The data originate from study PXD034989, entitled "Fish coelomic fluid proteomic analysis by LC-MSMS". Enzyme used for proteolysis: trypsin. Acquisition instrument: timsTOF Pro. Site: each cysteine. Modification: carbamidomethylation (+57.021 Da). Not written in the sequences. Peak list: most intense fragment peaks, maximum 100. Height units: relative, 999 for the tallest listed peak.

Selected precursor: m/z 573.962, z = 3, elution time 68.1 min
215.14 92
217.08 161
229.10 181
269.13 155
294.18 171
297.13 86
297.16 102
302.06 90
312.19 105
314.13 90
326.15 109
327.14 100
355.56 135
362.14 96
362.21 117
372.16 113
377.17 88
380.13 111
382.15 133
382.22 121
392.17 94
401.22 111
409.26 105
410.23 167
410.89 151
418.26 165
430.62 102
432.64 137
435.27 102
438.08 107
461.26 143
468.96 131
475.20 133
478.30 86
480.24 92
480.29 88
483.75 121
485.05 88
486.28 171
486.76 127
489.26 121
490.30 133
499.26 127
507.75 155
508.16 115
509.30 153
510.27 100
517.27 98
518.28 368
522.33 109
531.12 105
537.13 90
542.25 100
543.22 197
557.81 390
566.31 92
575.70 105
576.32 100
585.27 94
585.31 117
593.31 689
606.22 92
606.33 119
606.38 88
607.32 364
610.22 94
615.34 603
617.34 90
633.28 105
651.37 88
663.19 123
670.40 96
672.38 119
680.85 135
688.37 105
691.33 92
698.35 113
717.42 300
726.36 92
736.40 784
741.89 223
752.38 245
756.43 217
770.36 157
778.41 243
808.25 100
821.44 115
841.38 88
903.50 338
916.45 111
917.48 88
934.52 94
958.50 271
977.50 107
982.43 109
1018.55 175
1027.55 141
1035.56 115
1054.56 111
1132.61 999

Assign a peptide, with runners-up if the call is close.
TM(ox)ELPPTILDDFRR
Estimated confidence: 0.99

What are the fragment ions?
297.16 y4++; 461.26 y3-NH3; 478.30 y3; 518.28 y8++; 522.33 int(PPTIL); 557.81 y9-H2O++; 593.31 y4; 606.33 y10-H2O++; 615.34 y10++; 691.33 y5-NH3; 736.40 y12++; 821.44 y6; 917.48 y7-NH3; 934.52 y7; 1018.55 y8-NH3; 1035.56 y8; 1132.61 y9